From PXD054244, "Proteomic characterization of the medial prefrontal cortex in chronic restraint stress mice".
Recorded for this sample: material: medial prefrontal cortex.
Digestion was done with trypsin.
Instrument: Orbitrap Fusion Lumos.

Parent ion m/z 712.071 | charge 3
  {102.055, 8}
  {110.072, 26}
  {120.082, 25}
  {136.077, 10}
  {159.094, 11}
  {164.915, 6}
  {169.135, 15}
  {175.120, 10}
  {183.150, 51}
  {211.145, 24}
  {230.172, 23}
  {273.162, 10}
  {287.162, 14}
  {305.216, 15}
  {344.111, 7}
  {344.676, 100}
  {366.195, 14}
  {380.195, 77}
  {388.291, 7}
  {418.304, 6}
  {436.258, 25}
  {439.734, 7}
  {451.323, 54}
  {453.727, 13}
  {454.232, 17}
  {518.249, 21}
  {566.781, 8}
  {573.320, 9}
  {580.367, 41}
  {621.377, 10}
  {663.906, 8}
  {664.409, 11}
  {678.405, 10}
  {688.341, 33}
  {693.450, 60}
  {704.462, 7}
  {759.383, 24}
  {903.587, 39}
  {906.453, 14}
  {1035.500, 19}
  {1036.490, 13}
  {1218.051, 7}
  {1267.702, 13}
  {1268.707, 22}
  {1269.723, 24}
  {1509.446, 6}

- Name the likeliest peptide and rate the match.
  [+304.2071]-MHDAFEPVPILEK[+304.2071]
How sure: firm

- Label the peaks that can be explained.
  [(451.323, "y(1)"), (580.367, "y(2)"), (693.450, "y(3)"), (903.587, "y(5)"), (436.258, "b(1)"), (573.320, "b(2)"), (287.162, "b(2)²⁺"), (688.341, "b(3)"), (344.676, "b(3)²⁺"), (759.383, "b(4)"), (380.195, "b(4)²⁺"), (906.453, "b(5)"), (453.727, "b(5)²⁺"), (1035.500, "b(6)"), (518.249, "b(6)²⁺"), (566.781, "b(7)²⁺"), (183.150, "internal-PI-CO"), (211.145, "internal-PI"), (102.055, "immonium E"), (110.072, "immonium H"), (120.082, "immonium F"), (305.216, "intact tag")]

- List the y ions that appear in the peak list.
  y1, y2, y3 and y5.

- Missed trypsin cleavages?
  Zero.

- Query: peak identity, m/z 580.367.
  m/z 580.367 represents y(2), namely the last 2 residues (EK), charge 1+.

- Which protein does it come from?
  Vam6/Vps39-like protein (Vps39, Q8R5L3), residues 1 to 13 (other genes whose proteins hold it: 1).